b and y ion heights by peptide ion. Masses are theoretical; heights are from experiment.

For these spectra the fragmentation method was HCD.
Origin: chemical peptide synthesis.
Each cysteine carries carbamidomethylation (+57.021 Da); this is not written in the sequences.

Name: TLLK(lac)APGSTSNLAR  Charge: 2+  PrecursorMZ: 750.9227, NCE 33
175.119  0.06 y(1); 215.139  0.18 b(2); 246.156  0.01 y(2);
328.223  0.04 b(3); 451.738  0.06 y(9)^2; 487.257  0.01 y(10)^2;
528.339  0.04 b(4); 560.315  0.02 y(5); 599.376  0.02 b(5);
661.363  0.02 y(6); 748.395  0.02 y(7); 805.416  0.04 y(8);
902.469  1.00 y(9); 973.506  0.45 y(10); 1173.622  0.15 y(11);
1286.706  0.05 y(12)

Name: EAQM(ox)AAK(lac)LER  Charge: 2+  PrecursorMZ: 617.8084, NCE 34
175.119  0.75 y(1); 201.087  0.07 b(2); 304.162  0.25 y(2);
329.146  0.10 b(3); 344.703  0.01 y(5)^2; 380.222  0.03 y(6)^2;
417.246  0.42 y(3); 453.739  0.02 y(7)^2; 476.181  0.03 b(4);
517.769  0.03 y(8)^2; 547.218  0.02 b(5); 553.287  0.01 y(9)^2;
688.399  0.80 y(5); 759.436  1.00 y(6); 906.471  0.43 y(7);
1034.530  0.06 y(8)

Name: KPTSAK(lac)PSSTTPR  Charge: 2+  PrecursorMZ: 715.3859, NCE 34
175.119  0.03 y(1); 226.155  0.33 b(2); 272.172  0.04 y(2);
327.203  0.04 b(3); 373.219  0.02 y(3); 414.235  0.02 b(4);
473.254  0.02 y(8)^2; 474.267  0.02 y(4); 485.272  0.06 b(5);
561.299  0.03 y(5); 602.812  0.01 y(11)^2; 648.331  0.03 y(6);
651.338  0.16 y(12)^2; 685.388  0.20 b(6); 745.384  1.00 y(7);
945.500  0.24 y(8); 1016.537  0.16 y(9); 1103.569  0.35 y(10);
1158.600  0.03 b(11); 1204.617  0.37 y(11); 1301.670  0.46 y(12)

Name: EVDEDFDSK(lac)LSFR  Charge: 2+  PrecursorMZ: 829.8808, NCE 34
175.119  0.35 y(1); 229.118  0.23 b(2); 322.187  0.20 y(2);
344.145  0.09 b(3); 409.219  0.63 y(3); 473.188  0.02 b(4);
522.303  0.43 y(4); 588.215  0.02 b(5); 722.420  0.26 y(5);
809.452  1.00 y(6); 924.479  0.88 y(7); 1071.547  0.79 y(8);
1186.574  0.68 y(9); 1315.616  0.27 y(10); 1430.643  0.62 y(11);
1529.712  0.02 y(12)

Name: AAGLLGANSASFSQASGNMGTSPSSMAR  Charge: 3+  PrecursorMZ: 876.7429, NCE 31
143.081  0.09 b(2); 175.119  0.32 y(1); 200.103  0.24 b(3);
246.156  0.14 y(2); 276.134  0.02 y(5)^2; 313.187  0.40 b(4);
324.660  0.07 y(6)^2; 377.197  0.08 y(3); 426.271  0.11 b(5);
447.211  0.02 y(9)^2; 464.229  0.10 y(4); 512.731  0.03 y(10)^2;
551.261  0.10 y(5); 554.330  0.07 b(7); 569.753  0.01 y(11)^2;
648.313  0.49 y(6); 668.373  0.06 b(8); 735.345  0.36 y(7);
755.405  0.05 b(9); 826.442  0.12 b(10); 836.393  0.18 y(8);
893.415  1.00 y(9); 913.474  0.09 b(11); 937.412  0.01 y(19)^2;
1024.455  0.17 y(10); 1060.542  0.02 b(12); 1138.498  0.04 y(11);
1147.574  0.02 b(13); 1158.521  0.03 y(24)^2; 1195.519  0.20 y(12);
1243.574  0.01 y(26)^2; 1282.551  0.14 y(13); 1353.589  0.17 y(14);
1481.647  0.01 y(15); 1568.679  0.01 y(16)